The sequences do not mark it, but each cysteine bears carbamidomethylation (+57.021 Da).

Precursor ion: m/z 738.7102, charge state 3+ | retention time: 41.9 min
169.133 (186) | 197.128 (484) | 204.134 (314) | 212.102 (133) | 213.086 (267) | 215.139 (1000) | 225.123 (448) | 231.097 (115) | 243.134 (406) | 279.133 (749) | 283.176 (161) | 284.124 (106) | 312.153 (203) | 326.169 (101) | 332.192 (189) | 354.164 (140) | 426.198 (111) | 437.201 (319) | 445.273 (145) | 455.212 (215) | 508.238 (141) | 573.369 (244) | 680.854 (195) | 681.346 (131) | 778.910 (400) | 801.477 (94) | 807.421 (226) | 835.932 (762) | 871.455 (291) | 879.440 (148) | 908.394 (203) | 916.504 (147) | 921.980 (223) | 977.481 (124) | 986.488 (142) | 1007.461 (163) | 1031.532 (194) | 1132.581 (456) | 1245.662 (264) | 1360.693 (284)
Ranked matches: {"ELETAGGPVDLTDDLDKLQGK": "99%"}
Modified residues: none | Formula: C94H156N24O37 | Precursor mass error: +1.1 ppm | Backbone bonds with an ion: 16 of 20 | Neutral mass: 2213.109 Da | Residues the ladder does not order: E1-L2, P8-V9, L15-D16, G20-K21
Peak annotations: int PV-CO 169.133, int PV 197.128, y2 204.134, int GGP 212.102, int ET-H2O 213.086, a2 215.139, b2-H2O 225.123, int ET 231.097, b2 243.134, int PVD 312.153, y3 332.192, b3-H2O 354.164, y4 445.273, b4-H2O 455.212, y5 573.369, y12(2+) 680.854, y14(2+) 778.910, y7 801.477, y15(2+) 807.421, y16(2+) 835.932, y17(2+) 871.455, y8 916.504, y18(2+) 921.980, y19-H2O(2+) 977.481, y19(2+) 986.488, y9 1031.532, y10 1132.581, y11 1245.662, y12 1360.693

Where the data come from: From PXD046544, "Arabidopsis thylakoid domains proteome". The sample derives from Arabidopsis thaliana. Experimental condition: strain: Col-0; genotype: wild type; material: thylakoid grana fraction. Digest: trypsin. The instrument in this experiment was Q Exactive; ions were fragmented by HCD.